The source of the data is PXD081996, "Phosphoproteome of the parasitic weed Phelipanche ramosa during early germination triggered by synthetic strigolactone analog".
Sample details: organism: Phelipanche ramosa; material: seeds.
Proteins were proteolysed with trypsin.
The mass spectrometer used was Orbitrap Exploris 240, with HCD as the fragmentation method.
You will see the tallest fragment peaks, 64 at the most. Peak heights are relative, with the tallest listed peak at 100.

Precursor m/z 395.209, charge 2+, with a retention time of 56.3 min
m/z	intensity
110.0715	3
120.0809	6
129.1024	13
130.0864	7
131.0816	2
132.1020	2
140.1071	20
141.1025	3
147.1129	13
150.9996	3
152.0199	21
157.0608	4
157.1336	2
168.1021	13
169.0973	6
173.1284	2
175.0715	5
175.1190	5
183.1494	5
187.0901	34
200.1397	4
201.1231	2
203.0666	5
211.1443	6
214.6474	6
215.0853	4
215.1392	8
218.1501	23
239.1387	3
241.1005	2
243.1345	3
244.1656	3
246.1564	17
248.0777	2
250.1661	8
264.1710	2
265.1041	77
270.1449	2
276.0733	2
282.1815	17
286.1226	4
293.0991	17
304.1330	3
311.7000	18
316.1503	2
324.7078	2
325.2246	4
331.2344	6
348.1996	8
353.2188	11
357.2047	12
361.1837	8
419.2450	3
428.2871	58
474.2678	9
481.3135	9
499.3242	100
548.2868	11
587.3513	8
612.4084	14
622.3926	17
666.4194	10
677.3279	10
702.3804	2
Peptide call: SDLLDAR
How sure: 0.90
Lower-ranked matches: -
Mods: none
Matched intensity: 9%
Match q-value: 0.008
Stretches of unproven order: none
Fragment ions: 175.0715 is a2; 175.1190 is y1; 203.0666 is b2; 246.1564 is y2; 316.1503 is b3; 361.1837 is y3; 474.2678 is y4; 587.3513 is y5; 702.3804 is y6